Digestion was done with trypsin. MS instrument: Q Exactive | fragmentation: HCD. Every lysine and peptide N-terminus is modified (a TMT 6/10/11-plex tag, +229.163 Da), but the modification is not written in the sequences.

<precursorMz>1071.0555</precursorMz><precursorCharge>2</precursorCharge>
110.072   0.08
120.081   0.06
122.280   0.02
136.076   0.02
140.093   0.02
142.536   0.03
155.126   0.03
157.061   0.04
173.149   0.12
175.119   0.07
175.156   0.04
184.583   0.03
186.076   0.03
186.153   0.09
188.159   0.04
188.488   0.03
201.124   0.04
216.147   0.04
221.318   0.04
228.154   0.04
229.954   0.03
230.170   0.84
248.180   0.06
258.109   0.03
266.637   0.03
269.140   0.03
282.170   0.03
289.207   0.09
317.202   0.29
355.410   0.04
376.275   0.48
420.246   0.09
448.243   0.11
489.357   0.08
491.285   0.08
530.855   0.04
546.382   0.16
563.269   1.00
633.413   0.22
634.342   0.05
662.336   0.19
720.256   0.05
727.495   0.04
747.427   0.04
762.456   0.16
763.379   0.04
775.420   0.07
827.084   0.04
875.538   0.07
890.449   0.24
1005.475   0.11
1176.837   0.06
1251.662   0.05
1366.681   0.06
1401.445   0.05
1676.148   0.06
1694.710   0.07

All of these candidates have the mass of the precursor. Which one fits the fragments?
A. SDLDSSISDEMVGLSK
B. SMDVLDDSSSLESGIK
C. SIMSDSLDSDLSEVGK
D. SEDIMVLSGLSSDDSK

Best fit: B
The b and y ion matches total 3 for A, 15 for B, 3 for C and 2 for D.

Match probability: 0.99
Peak annotations:
563.27,b(3)
230.17,intact tag
376.28,y(1)
317.20,b(1)
890.45,b(6)
633.41,y(4)
662.34,b(4)
546.38,y(3)
762.46,y(5)
448.24,b(2)
1005.48,b(7)
420.25,a(2)
289.21,a(1)
489.36,y(2)
775.42,b(5)
875.54,y(6)
1366.68,y(11)
1251.66,y(10)
634.34,a(4)
747.43,a(5)
201.12,internal SL